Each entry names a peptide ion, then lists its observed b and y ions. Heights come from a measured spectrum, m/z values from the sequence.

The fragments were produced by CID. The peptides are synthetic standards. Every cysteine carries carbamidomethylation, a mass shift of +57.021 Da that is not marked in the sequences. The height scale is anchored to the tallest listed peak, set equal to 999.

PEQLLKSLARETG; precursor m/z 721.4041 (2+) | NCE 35
227.103 94 b2
306.130 3 y3
355.161 455 b3
355.216 455 b6++
367.196 5 y7++
431.243 14 y8++
455.274 6 b8++
462.231 132 y4
468.245 289 b4
487.785 19 y9++
533.268 254 y5
544.327 24 y10++
568.843 169 b10++
581.329 269 b5
608.356 284 y11++
633.364 183 b11++
646.352 294 y6
672.878 140 y12++
683.888 411 b12++
709.424 94 b6
733.384 999 y7
796.456 64 b7
861.479 943 y8
909.540 79 b8
974.563 534 y9
980.578 83 b9
1087.647 216 y10
1136.679 23 b10
1215.706 81 y11
1265.721 7 b11
1344.748 9 y12

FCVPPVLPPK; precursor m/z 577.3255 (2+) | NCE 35
244.166 10 y2
277.189 1 y5++
308.106 316 b2
341.218 118 y3
374.242 15 y7++
407.175 340 b3
423.776 9 y8++
454.302 24 y4
503.791 43 y9++
504.228 43 b4
553.371 3 y5
601.280 1 b5
650.424 21 y6
700.349 20 b6
747.476 999 y7
813.433 134 b7
846.545 480 y8
910.486 4 b8
1006.575 5 y9
1007.538 4 b9

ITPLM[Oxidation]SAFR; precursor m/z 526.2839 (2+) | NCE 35
175.119 15 y1
215.139 83 b2
240.632 1 y4++
312.192 17 b3
314.150 3 y5++
322.187 34 y2
370.692 9 y6++
393.224 42 y3
419.218 999 y7++
425.276 22 b4
480.257 35 y4
572.311 14 b5
627.292 31 y5
659.343 23 b6
730.380 32 b7
740.376 16 y6
837.429 194 y7
877.449 20 b8
938.476 7 y8

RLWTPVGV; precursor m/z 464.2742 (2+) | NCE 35
175.108 342 y2
270.192 19 b2
274.176 11 y3
327.690 60 b5++
371.229 392 y4
377.224 58 b6++
405.735 302 b7++
456.272 121 b3
472.277 113 y5
557.319 400 b4
654.372 5 b5
658.356 20 y6
753.441 999 b6
771.440 1 y7
810.462 196 b7

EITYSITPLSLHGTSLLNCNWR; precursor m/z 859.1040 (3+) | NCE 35
243.134 1 b2
344.182 10 b3
361.198 4 y2
475.241 4 y3
488.245 2 y7++
507.245 12 b4
531.761 4 y8++
582.285 1 y9++
594.277 12 b5
635.272 12 y4
678.364 4 b12++
679.325 27 y11++
706.875 1 b13++
707.361 24 b6
735.867 13 y12++
749.315 45 y5
757.398 9 b14++
808.409 22 b7
835.925 19 y14++
862.399 3 y6
884.452 651 y15++
905.461 14 b8
913.999 4 b17++
934.975 999 y16++
971.020 1 b18++
975.483 16 y7
991.517 458 y17++
1018.546 6 b9
1062.515 18 y8
1105.578 2 b10
1108.057 9 b20++
1116.565 268 y19++
1163.563 4 y9
1201.096 9 b21++
1218.662 3 b11
1220.584 13 y10
1223.631 5 y21++
1355.721 1 b12
1357.643 5 y11
1412.742 1 b13
1470.727 1 y12
1513.790 1 b14
1600.822 1 b15
1767.896 1 y15